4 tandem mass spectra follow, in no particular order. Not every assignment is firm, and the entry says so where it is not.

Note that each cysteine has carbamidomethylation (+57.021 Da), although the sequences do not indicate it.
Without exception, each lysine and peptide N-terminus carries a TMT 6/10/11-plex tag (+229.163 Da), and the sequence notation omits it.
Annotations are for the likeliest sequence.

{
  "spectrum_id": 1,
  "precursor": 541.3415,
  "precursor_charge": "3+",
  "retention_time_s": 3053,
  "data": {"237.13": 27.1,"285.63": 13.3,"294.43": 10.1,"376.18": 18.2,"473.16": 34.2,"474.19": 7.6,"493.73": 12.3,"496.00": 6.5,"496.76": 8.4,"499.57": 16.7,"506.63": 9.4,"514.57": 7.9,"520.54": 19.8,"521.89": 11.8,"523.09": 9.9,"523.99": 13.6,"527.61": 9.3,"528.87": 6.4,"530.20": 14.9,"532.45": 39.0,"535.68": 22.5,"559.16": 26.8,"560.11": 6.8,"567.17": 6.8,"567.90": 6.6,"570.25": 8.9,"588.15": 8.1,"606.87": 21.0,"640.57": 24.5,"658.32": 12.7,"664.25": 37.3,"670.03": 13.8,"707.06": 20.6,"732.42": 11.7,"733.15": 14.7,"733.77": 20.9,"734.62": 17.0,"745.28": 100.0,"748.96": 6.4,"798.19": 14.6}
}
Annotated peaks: none
ID: none found

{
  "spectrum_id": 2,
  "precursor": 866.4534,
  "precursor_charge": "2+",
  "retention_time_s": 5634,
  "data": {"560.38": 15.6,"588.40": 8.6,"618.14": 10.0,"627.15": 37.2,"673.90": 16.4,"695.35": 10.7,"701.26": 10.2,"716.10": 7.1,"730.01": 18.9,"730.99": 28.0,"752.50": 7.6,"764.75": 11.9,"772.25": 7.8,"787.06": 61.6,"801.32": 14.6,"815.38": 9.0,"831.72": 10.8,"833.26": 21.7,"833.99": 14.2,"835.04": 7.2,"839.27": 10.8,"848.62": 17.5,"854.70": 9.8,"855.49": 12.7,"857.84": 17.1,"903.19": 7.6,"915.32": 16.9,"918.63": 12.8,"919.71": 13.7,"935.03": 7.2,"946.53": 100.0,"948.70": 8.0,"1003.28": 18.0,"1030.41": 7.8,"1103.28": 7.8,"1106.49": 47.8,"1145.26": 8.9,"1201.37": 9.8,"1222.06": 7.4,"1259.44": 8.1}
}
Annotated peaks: none
ID: none found

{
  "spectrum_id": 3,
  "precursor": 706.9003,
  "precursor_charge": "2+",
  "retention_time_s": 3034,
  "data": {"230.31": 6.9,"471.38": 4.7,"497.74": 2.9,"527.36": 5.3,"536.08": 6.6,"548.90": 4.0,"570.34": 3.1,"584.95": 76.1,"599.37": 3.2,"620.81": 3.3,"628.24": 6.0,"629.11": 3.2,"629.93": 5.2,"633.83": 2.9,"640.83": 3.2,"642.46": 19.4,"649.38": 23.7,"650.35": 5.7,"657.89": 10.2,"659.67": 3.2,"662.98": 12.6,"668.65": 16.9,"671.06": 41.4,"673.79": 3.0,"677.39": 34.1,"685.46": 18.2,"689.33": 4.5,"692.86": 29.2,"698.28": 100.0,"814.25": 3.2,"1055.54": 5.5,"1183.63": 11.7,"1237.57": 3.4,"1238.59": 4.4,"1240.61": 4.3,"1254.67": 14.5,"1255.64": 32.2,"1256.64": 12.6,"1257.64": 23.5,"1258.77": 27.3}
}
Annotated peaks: none
ID: not identified

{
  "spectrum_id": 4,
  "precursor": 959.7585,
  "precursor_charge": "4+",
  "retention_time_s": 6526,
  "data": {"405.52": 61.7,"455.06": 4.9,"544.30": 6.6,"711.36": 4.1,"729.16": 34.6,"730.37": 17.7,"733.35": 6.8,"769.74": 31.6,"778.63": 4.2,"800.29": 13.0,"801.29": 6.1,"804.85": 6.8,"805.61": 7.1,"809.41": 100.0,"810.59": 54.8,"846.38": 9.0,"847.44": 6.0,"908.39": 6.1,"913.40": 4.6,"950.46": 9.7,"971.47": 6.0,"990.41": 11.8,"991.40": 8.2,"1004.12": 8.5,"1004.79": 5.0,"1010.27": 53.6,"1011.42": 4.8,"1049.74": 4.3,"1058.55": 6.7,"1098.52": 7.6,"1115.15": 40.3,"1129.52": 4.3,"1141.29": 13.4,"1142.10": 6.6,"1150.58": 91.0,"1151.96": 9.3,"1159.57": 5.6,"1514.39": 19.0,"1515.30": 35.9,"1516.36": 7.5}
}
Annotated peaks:
mz,ion
809.41,y_6
1150.58,b_23 2+
405.52,y_6 2+
810.59,y_6 isotope
769.74,y_14 2+
1514.39,b_31 2+
1141.29,y_22 2+ or b_23-H2O 2+
990.41,b_8
950.46,b_19 2+
846.38,b_6
991.40,b_8 isotope
804.85,y_15 2+
733.35,b_5
544.30,y_3
908.39,y_7
847.44,b_6 isotope
1004.79,y_19 2+
ID: DVFAALGSPAPATGASGQASELAPSTADSAVPPAPAK (probable, 90%)
Mods: only the fixed ones; Calculated monoisotopic mass: 3835.0045 Da; Order taken from the database: D1-A5, G7-S8, P9-Q18, S20-L22, P24-A30, P32-A34, P35-K37

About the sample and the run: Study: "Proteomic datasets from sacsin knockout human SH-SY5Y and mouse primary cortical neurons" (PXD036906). The sample material stems from Mus musculus. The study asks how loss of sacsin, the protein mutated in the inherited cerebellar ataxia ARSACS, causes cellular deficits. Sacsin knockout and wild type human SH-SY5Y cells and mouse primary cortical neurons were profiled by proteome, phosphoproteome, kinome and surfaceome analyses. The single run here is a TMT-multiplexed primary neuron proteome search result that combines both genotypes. Proteins were cut into peptides with trypsin. The peptide ions were fragmented by CID. Fragment masses are of low resolution, good to about 0.5 m/z.